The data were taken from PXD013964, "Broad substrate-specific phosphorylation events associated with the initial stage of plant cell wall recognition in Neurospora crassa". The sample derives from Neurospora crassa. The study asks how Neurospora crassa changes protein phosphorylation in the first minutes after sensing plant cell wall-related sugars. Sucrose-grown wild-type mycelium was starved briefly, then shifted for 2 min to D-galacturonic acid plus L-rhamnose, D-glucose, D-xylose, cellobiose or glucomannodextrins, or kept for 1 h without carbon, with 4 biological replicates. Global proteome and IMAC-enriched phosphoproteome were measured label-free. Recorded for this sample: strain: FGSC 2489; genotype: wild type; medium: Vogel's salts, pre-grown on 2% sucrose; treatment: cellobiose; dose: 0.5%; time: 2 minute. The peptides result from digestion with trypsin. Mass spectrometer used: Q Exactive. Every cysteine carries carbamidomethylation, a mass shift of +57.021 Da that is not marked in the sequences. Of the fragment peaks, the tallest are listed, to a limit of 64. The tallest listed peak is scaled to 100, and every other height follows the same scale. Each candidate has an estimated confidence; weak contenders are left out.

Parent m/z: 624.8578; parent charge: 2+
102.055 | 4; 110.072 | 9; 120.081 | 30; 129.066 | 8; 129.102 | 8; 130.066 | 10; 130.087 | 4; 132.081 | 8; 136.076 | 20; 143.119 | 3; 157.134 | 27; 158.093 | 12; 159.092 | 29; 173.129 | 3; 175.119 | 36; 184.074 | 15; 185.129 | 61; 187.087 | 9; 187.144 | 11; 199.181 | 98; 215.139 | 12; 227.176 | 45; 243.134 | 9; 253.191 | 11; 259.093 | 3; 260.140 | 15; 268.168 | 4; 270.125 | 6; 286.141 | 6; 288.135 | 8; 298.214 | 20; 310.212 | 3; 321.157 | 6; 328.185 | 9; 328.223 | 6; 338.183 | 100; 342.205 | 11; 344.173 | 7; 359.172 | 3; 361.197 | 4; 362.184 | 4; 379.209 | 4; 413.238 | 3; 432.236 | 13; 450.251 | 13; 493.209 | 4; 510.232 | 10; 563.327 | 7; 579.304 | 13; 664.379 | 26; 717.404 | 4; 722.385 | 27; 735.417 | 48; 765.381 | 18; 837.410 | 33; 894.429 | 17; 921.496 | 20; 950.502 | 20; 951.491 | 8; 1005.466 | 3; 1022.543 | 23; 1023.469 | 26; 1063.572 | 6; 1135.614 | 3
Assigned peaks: 175.119 -> y1, 379.209 -> y3, 450.251 -> y4, 563.327 -> y5, 664.379 -> y6, 735.417 -> y7, 921.496 -> y8, 1022.543 -> y9, 227.176 -> b2, 328.223 -> b3, 158.093 -> y1-NH3, 361.197 -> y3-H2O, 362.184 -> y3-NH3, 432.236 -> y4-H2O, 717.404 -> y7-H2O, 310.212 -> b3-H2O, 199.181 -> a2, 359.172 -> int TWA, 120.081 -> Imm-F, 159.092 -> Imm-W
Peptide matches:
1. LLTWATLAFGR (very strong, 99%)
Modifications: none
Elemental formula: C60H93N15O14
Calculated mass: 1247.7026 Da
Error: -1.3 ppm
Intensity explained: 41%
Bond coverage: 8 of 10
Protein match: Short-chain dehydrogenase (NCU01107, Q1K873)
Protein positions: 250-260
Neutral mass: 1247.701 Da
Residues the ladder does not order: F9-G10